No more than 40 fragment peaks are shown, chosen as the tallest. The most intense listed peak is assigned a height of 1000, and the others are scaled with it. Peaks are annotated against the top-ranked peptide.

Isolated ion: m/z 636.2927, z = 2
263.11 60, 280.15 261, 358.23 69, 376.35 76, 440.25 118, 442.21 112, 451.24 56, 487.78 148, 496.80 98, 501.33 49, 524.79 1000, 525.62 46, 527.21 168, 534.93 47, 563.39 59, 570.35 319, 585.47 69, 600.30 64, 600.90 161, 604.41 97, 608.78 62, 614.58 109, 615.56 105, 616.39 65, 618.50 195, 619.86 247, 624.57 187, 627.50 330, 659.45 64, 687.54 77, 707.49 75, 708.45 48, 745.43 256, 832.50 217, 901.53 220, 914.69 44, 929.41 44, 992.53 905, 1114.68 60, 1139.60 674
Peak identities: 280.15 [y2 +FN], 440.25 [y3 +C(+57.02)], 527.21 [y4 +S], 929.41 [y8], 501.33 [b3 +(+229.16)-LGT], 616.39 [b4 +D], 745.43 [b5 +E], 832.50 [b6 +S], 992.53 [b7 +C(+57.02)], 1139.60 [b8 +F], 263.11 [y2-NH3], 627.50 [prec-H2O++]
Peptide matches:
1. (+229.16)-LGTDESC(+57.02)FN, probability 99%
Modified residues: a TMT 6/10/11-plex tag on the N-terminus and carbamidomethylation on C7
Elemental formula: C50[13C]4H83N12[15N]O20S
Monoisotopic mass: 1270.5703 Da
Explained intensity: 45%
Bonds covered: 7 of 8
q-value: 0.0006
From protein: Annexin A7 (ANXA7, P20073)
Location: 357-365
Organism: Homo sapiens
Measured neutral mass: 1270.571 Da
Termini: one end was not made by the enzyme

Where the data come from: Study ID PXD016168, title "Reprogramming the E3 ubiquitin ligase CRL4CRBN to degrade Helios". The sample was taken from Homo sapiens. The sample: run type: fraction series; strain: Jurkat; material: cells; health: T-cell acute lymphoblastic leukemia cell line; time: 4 hours; tmt channels: vehicle (DMSO) x3, ALV1 1 µM, ALV2 1 µM; fraction: 20. Proteolysis was carried out with trypsin. Setup: Orbitrap Fusion Lumos, CID. MS2 resolution: low (0.5 m/z tolerance).